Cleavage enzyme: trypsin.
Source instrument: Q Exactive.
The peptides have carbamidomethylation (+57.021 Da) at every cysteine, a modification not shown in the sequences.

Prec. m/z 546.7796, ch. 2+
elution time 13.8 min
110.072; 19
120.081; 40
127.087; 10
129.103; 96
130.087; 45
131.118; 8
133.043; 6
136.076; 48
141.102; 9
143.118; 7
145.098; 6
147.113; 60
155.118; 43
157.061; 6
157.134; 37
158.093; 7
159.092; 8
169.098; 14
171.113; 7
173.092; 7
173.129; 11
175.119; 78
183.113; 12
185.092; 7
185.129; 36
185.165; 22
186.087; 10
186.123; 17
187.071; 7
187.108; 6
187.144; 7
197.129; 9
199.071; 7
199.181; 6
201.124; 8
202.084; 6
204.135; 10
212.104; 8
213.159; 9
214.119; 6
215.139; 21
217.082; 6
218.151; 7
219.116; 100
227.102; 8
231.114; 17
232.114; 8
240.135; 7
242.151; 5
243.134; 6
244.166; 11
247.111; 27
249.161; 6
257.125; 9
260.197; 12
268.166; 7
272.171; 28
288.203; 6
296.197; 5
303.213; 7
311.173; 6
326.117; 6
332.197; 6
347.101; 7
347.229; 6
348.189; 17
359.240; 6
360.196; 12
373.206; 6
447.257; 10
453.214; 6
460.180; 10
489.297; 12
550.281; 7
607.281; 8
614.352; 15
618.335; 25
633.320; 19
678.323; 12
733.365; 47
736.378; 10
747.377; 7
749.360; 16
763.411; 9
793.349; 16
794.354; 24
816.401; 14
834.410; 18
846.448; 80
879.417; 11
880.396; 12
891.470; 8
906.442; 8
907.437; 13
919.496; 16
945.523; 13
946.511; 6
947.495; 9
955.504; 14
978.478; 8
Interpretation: M(ox)VLDEWKR
Confidence in the match: firm, 99%
Elemental formula: C48H77N13O14S | Error: +1.2 ppm | Intensity explained: 27% | Bond coverage: 7 of 7 | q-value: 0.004 | Precursor neutral mass: 1091.545 Da | Order not shown by the fragments: none
Peaks accounted for:
m/z 158.09: y1-NH3
m/z 159.09: imm. W
m/z 175.12: y1
m/z 183.11: b2-CH4SO
m/z 219.12: a2
m/z 247.11: b2
m/z 296.20: b3-CH4SO
m/z 303.21: y2
m/z 360.20: b3
m/z 489.30: y3
m/z 618.34: y4
m/z 733.37: y5
m/z 846.45: y6
m/z 945.52: y7